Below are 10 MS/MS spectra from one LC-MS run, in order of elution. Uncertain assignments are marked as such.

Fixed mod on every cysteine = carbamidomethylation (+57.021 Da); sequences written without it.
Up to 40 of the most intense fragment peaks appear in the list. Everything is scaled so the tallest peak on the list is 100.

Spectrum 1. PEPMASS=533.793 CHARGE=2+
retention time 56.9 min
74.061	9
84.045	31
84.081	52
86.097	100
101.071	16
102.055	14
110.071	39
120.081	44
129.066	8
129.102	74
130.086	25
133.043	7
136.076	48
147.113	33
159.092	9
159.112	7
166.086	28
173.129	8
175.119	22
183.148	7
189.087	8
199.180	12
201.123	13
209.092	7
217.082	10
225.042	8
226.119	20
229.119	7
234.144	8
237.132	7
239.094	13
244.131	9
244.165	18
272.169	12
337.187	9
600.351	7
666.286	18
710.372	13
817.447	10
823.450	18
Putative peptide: DKLELSFSK
Confidence: 0.99
Ion assignments:
74.061	9 <unassigned>
84.045	31 <immonium E-18>
84.081	52 <immonium K-17>
86.097	100 <immonium L/I>
101.071	16 <unassigned>
102.055	14 <immonium E>
110.071	39 <unassigned>
120.081	44 <immonium F>
129.066	8 <unassigned>
129.102	74 <y1-18>
130.086	25 <y1-17>
133.043	7 <unassigned>
136.076	48 <unassigned>
147.113	33 <y1>
159.092	9 <unassigned>
159.112	7 <unassigned>
166.086	28 <unassigned>
173.129	8 <unassigned>
175.119	22 <unassigned>
183.148	7 <unassigned>
189.087	8 <unassigned>
199.180	12 <unassigned>
201.123	13 <unassigned>
209.092	7 <unassigned>
217.082	10 <unassigned>
225.042	8 <unassigned>
226.119	20 <b2-18>
229.119	7 <unassigned>
234.144	8 <y2>
237.132	7 <unassigned>
239.094	13 <unassigned>
244.131	9 <b2>
244.165	18 <unassigned>
272.169	12 <unassigned>
337.187	9 <unassigned>
600.351	7 <unassigned>
666.286	18 <unassigned>
710.372	13 <y6>
817.447	10 <unassigned>
823.450	18 <y7>

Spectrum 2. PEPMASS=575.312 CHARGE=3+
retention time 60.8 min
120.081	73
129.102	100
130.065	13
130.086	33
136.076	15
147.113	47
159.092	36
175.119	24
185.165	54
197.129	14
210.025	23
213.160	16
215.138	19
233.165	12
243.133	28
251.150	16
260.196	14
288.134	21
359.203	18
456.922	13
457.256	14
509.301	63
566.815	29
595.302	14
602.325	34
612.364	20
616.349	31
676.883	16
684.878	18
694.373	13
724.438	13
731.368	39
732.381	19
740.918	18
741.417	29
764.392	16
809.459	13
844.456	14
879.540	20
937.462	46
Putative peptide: KWWTQAQAHDLVIK
Confidence: 0.60
Ion assignments:
120.081	73 <unassigned>
129.102	100 <y1-18>
130.065	13 <unassigned>
130.086	33 <y1-17>
136.076	15 <unassigned>
147.113	47 <y1>
159.092	36 <immonium W>
175.119	24 <unassigned>
185.165	54 <unassigned>
197.129	14 <unassigned>
210.025	23 <unassigned>
213.160	16 <unassigned>
215.138	19 <unassigned>
233.165	12 <unassigned>
243.133	28 <unassigned>
251.150	16 <unassigned>
260.196	14 <y2>
288.134	21 <unassigned>
359.203	18 <unassigned>
456.922	13 <unassigned>
457.256	14 <unassigned>
509.301	63 <unassigned>
566.815	29 <unassigned>
595.302	14 <unassigned>
602.325	34 <unassigned>
612.364	20 <unassigned>
616.349	31 <unassigned>
676.883	16 <unassigned>
684.878	18 <unassigned>
694.373	13 <unassigned>
724.438	13 <y6>
731.368	39 <unassigned>
732.381	19 <unassigned>
740.918	18 <unassigned>
741.417	29 <unassigned>
764.392	16 <unassigned>
809.459	13 <unassigned>
844.456	14 <unassigned>
879.540	20 <unassigned>
937.462	46 <unassigned>

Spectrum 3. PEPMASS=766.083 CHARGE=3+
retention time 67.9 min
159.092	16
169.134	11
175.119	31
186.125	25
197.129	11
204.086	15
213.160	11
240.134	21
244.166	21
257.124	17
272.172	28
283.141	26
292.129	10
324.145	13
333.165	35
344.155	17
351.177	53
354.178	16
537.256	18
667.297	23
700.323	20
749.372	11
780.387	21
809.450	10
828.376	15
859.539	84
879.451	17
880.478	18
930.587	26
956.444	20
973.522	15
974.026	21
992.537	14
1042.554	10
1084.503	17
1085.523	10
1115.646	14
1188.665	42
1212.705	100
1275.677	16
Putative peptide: NVHWYQQKPGQAPVLVIYR
Confidence: 0.99
Ion assignments:
159.092	16 <immonium W>
169.134	11 <internal-PV-28>
175.119	31 <y1>
186.125	25 <a2>
197.129	11 <internal-PV>
204.086	15 <unassigned>
213.160	11 <internal-VL>
240.134	21 <unassigned>
244.166	21 <unassigned>
257.124	17 <internal-QQ>
272.172	28 <unassigned>
283.141	26 <internal-PGQ>
292.129	10 <internal-YQ>
324.145	13 <internal-HW>
333.165	35 <b3-18>
344.155	17 <unassigned>
351.177	53 <b3>
354.178	16 <internal-PGQA>
537.256	18 <b4>
667.297	23 <unassigned>
700.323	20 <b5>
749.372	11 <unassigned>
780.387	21 <unassigned>
809.450	10 <unassigned>
828.376	15 <b6>
859.539	84 <y7>
879.451	17 <unassigned>
880.478	18 <unassigned>
930.587	26 <y8>
956.444	20 <b7>
973.522	15 <y16^2+>
974.026	21 <y16^2+ iso1>
992.537	14 <unassigned>
1042.554	10 <unassigned>
1084.503	17 <unassigned>
1085.523	10 <unassigned>
1115.646	14 <y10>
1188.665	42 <unassigned>
1212.705	100 <y11>
1275.677	16 <unassigned>

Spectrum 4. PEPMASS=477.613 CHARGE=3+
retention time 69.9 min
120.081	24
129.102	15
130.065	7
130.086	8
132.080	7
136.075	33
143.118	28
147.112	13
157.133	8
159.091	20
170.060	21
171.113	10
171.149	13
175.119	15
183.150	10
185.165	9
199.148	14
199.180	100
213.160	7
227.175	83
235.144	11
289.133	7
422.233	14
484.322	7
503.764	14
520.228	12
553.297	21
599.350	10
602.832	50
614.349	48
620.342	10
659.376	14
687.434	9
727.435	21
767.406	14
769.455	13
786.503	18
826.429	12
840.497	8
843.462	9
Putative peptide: LLVVLLCCLATR
Confidence: 0.90
Ion assignments:
120.081	24 <unassigned>
129.102	15 <unassigned>
130.065	7 <unassigned>
130.086	8 <unassigned>
132.080	7 <unassigned>
136.075	33 <unassigned>
143.118	28 <unassigned>
147.112	13 <unassigned>
157.133	8 <unassigned>
159.091	20 <unassigned>
170.060	21 <unassigned>
171.113	10 <unassigned>
171.149	13 <unassigned>
175.119	15 <y1>
183.150	10 <unassigned>
185.165	9 <unassigned>
199.148	14 <unassigned>
199.180	100 <a2>
213.160	7 <unassigned>
227.175	83 <b2>
235.144	11 <unassigned>
289.133	7 <unassigned>
422.233	14 <unassigned>
484.322	7 <unassigned>
503.764	14 <y8^2+>
520.228	12 <unassigned>
553.297	21 <y9^2+>
599.350	10 <unassigned>
602.832	50 <y10^2+>
614.349	48 <unassigned>
620.342	10 <unassigned>
659.376	14 <y11^2+>
687.434	9 <unassigned>
727.435	21 <unassigned>
767.406	14 <unassigned>
769.455	13 <unassigned>
786.503	18 <unassigned>
826.429	12 <unassigned>
840.497	8 <unassigned>
843.462	9 <unassigned>

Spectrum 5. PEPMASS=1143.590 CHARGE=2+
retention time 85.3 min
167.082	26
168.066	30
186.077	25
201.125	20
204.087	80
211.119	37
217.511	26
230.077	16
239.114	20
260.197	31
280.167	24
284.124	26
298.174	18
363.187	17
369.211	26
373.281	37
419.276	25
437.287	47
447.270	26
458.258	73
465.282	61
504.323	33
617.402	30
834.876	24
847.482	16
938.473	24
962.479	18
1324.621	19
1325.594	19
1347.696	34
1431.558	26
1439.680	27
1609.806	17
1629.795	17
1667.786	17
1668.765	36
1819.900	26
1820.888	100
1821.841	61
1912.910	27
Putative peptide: not identified

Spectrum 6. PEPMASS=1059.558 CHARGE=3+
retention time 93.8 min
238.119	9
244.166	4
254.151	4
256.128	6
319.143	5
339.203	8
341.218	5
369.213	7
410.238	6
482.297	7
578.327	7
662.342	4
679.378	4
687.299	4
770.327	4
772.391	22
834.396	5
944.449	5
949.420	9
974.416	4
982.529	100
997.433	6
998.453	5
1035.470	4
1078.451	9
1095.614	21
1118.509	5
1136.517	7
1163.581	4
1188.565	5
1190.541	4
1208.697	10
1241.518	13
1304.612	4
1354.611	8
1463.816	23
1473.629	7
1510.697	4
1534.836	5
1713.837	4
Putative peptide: IEETTMTTQTPAPIQAPSAILPLPGQSVER
Confidence: 0.90
Ion assignments:
238.119	9 <internal-APS-18>
244.166	4 <unassigned>
254.151	4 <unassigned>
256.128	6 <internal-APS>
319.143	5 <unassigned>
339.203	8 <internal-PIQ>
341.218	5 <unassigned>
369.213	7 <internal-PSAI>
410.238	6 <internal-APIQ>
482.297	7 <internal-PSAIL>
578.327	7 <internal-PAPIQA>
662.342	4 <unassigned>
679.378	4 <unassigned>
687.299	4 <b6-18>
770.327	4 <unassigned>
772.391	22 <y7>
834.396	5 <unassigned>
944.449	5 <unassigned>
949.420	9 <unassigned>
974.416	4 <unassigned>
982.529	100 <y9>
997.433	6 <unassigned>
998.453	5 <unassigned>
1035.470	4 <b9>
1078.451	9 <unassigned>
1095.614	21 <y10>
1118.509	5 <b10-18>
1136.517	7 <b10>
1163.581	4 <unassigned>
1188.565	5 <unassigned>
1190.541	4 <unassigned>
1208.697	10 <y11>
1241.518	13 <unassigned>
1304.612	4 <b12>
1354.611	8 <unassigned>
1463.816	23 <y14>
1473.629	7 <unassigned>
1510.697	4 <unassigned>
1534.836	5 <y15>
1713.837	4 <b16>
Another precursor seems to contribute: TYIYDHGFPYTDPVGVLYEDGDDTVATR/3 at m/z 1060.49, with y6 662.34, y8 834.40, y9 949.42, b8 997.43, y11 1241.52, y12 1354.61, b12 1473.63, y14 1510.70

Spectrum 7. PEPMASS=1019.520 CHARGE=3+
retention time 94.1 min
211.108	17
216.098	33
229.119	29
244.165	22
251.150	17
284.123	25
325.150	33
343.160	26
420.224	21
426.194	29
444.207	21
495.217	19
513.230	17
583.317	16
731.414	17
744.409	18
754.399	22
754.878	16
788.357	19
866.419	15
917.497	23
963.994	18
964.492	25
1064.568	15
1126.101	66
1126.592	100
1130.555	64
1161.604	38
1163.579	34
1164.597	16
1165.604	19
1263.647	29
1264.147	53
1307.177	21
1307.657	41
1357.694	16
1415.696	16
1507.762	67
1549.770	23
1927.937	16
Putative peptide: EVNTSGFAPARPPPQPGSTTFWAWSVLR
Confidence: 0.90
Ion assignments:
211.108	17 <b2-18>
216.098	33 <internal-NT>
229.119	29 <b2>
244.165	22 <unassigned>
251.150	17 <unassigned>
284.123	25 <unassigned>
325.150	33 <b3-18>
343.160	26 <b3>
420.224	21 <internal-PPPQ>
426.194	29 <b4-18>
444.207	21 <b4>
495.217	19 <unassigned>
513.230	17 <b5-18>
583.317	16 <y9^2+>
731.414	17 <y6>
744.409	18 <unassigned>
754.399	22 <y13^2+>
754.878	16 <unassigned>
788.357	19 <b8-18>
866.419	15 <unassigned>
917.497	23 <y7>
963.994	18 <y17^2+>
964.492	25 <y17^2+ iso1>
1064.568	15 <y8>
1126.101	66 <y20^2+>
1126.592	100 <y20^2+ iso1>
1130.555	64 <b11>
1161.604	38 <y21^2+>
1163.579	34 <b22^2+>
1164.597	16 <unassigned>
1165.604	19 <y9>
1263.647	29 <y23^2+>
1264.147	53 <y23^2+ iso1>
1307.177	21 <y24^2+>
1307.657	41 <b13-17>
1357.694	16 <y25^2+>
1415.696	16 <unassigned>
1507.762	67 <y13>
1549.770	23 <b15>
1927.937	16 <unassigned>

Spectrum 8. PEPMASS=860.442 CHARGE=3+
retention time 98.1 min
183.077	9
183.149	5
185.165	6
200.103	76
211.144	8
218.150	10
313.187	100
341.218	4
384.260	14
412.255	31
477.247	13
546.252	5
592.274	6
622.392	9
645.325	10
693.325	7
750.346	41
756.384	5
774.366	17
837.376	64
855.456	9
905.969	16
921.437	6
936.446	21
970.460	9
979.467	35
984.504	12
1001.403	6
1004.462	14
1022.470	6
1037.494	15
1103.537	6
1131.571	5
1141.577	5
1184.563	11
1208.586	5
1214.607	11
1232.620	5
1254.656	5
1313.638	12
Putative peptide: AQLVPLPPSTYVEFTVSGTDCVAK
Confidence: 0.99
Ion assignments:
183.077	9 <b2-17>
183.149	5 <internal-PL-28>
185.165	6 <unassigned>
200.103	76 <b2>
211.144	8 <internal-PL>
218.150	10 <y2>
313.187	100 <b3>
341.218	4 <internal-QLV>
384.260	14 <a4>
412.255	31 <b4>
477.247	13 <y4>
546.252	5 <unassigned>
592.274	6 <y5>
622.392	9 <b6>
645.325	10 <internal-PPSTYV>
693.325	7 <y6>
750.346	41 <y7>
756.384	5 <y21^3+>
774.366	17 <unassigned>
837.376	64 <y8>
855.456	9 <unassigned>
905.969	16 <unassigned>
921.437	6 <unassigned>
936.446	21 <y9>
970.460	9 <y18-18^2+>
979.467	35 <y18^2+>
984.504	12 <unassigned>
1001.403	6 <unassigned>
1004.462	14 <unassigned>
1022.470	6 <unassigned>
1037.494	15 <y10>
1103.537	6 <unassigned>
1131.571	5 <unassigned>
1141.577	5 <unassigned>
1184.563	11 <y11>
1208.586	5 <unassigned>
1214.607	11 <unassigned>
1232.620	5 <unassigned>
1254.656	5 <unassigned>
1313.638	12 <unassigned>

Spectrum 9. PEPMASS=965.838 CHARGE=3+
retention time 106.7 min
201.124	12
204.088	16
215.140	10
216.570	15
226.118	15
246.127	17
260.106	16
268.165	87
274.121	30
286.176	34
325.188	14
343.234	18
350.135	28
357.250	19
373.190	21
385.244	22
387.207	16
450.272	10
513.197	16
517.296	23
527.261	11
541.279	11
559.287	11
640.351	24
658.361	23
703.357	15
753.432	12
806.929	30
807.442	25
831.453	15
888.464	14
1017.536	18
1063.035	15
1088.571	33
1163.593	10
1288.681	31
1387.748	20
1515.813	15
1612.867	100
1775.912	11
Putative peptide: ATLVCLISDFYPGAVTVAWKADSSPVK
Confidence: 0.99
Ion assignments:
201.124	12 <internal-IS>
204.088	16 <unassigned>
215.140	10 <internal-TL>
216.570	15 <unassigned>
226.118	15 <internal-PGA>
246.127	17 <internal-CL-28>
260.106	16 <internal-VC>
268.165	87 <b3-18>
274.121	30 <internal-CL>
286.176	34 <b3>
325.188	14 <internal-PGAV>
343.234	18 <y3>
350.135	28 <internal-SDF>
357.250	19 <a4>
373.190	21 <internal-LVC>
385.244	22 <b4>
387.207	16 <internal-CLI>
450.272	10 <unassigned>
513.197	16 <internal-SDFY>
517.296	23 <y5>
527.261	11 <b5-18>
541.279	11 <unassigned>
559.287	11 <unassigned>
640.351	24 <b6-18>
658.361	23 <b6>
703.357	15 <y7>
753.432	12 <b7-18>
806.929	30 <y16^2+>
807.442	25 <unassigned>
831.453	15 <y8>
888.464	14 <y17^2+>
1017.536	18 <y9>
1063.035	15 <y20^2+>
1088.571	33 <y10>
1163.593	10 <unassigned>
1288.681	31 <y12>
1387.748	20 <y13>
1515.813	15 <y15>
1612.867	100 <y16>
1775.912	11 <y17>

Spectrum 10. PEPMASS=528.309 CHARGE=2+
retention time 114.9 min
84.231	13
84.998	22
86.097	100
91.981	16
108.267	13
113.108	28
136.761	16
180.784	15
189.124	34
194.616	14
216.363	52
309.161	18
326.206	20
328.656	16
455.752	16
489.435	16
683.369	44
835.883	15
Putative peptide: QLVAAGVLDVA
Confidence: 0.60
Ion assignments:
84.231	13 <unassigned>
84.998	22 <unassigned>
86.097	100 <immonium L/I>
91.981	16 <unassigned>
108.267	13 <unassigned>
113.108	28 <unassigned>
136.761	16 <unassigned>
180.784	15 <unassigned>
189.124	34 <y2>
194.616	14 <unassigned>
216.363	52 <unassigned>
309.161	18 <unassigned>
326.206	20 <unassigned>
328.656	16 <unassigned>
455.752	16 <unassigned>
489.435	16 <unassigned>
683.369	44 <unassigned>
835.883	15 <unassigned>

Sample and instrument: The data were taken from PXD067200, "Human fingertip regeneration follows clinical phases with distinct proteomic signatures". The sample was obtained from Homo sapiens. The sample: material: wound fluid; clinical group: fingertip amputation wound; treatment: silicone finger cap. Digest: trypsin. The peptides were measured on Q Exactive HF.